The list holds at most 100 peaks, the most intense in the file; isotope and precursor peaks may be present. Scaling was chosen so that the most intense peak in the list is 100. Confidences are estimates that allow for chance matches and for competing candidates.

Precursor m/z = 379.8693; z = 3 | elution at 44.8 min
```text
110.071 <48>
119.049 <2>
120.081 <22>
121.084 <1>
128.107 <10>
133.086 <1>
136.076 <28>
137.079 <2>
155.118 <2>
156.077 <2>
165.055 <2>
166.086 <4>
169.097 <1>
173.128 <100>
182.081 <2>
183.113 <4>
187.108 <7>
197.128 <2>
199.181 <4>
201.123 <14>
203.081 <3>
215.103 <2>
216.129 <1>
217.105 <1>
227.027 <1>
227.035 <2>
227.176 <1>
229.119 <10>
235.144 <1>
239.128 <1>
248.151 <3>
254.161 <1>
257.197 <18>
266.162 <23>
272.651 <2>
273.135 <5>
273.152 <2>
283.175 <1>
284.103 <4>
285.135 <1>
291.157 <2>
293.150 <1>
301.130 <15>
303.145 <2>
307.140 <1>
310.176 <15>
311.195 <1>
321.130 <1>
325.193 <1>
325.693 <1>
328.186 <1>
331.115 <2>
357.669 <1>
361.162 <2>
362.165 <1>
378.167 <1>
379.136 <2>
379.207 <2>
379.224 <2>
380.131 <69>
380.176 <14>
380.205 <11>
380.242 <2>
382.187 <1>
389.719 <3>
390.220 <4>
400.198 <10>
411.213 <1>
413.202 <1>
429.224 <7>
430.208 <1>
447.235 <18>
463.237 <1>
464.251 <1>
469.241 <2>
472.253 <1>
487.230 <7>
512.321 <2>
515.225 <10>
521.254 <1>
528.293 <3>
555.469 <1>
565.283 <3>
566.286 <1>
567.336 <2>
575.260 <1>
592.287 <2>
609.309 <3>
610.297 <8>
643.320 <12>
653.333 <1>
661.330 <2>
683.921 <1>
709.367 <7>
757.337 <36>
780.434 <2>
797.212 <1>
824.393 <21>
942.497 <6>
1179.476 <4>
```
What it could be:
1) SIIDVYHKY (99%)
Modified residues: none | Molecular formula: C54H80N12O15 | Precursor mass error: -0.5 ppm | Bond coverage: 7 of 8 | Order taken from the database: S1-I2
Assignments: 110.071 imm H, 136.076 imm Y, 137.079 imm Y isotope, 173.128 a2, 182.081 y1, 183.113 b2-H2O, 187.108 internal-DV-CO, 199.181 internal-II-CO, 201.123 b2, 215.103 internal-DV, 227.176 internal-II, 229.119 internal-ID, 266.162 internal-HK, 273.135 internal-YH-CO, 293.150 y2-NH3, 301.130 internal-YH, 310.176 y2, 328.186 internal-IDV, 378.167 internal-DVY, 400.198 internal-VYH, 429.224 y3-H2O, 430.208 y3-NH3, 447.235 y3, 469.241 y7++, 515.225 internal-DVYH, 528.293 internal-VYHK, 592.287 y4-H2O, 610.297 y4, 709.367 y5, 824.393 y6

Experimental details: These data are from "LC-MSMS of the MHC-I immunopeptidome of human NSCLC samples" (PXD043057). organism=Homo sapiens. Frozen tumor tissue homogenized in CHAPS lysis buffer; MHC I complexes immunoprecipitated with W6/32 antibody beads, acid-eluted, peptides desalted on C18 stage tips; label-free nanoLC-MS/MS (C18, positive mode) on Q Exactive HF or Orbitrap Exploris 480. The sample: material: lung tumor tissue; clinical group: non-small cell lung carcinoma; extract: MHC class I immunoprecipitation (W6/32), eluted peptides. Peptides analyzed as is, no protease digest.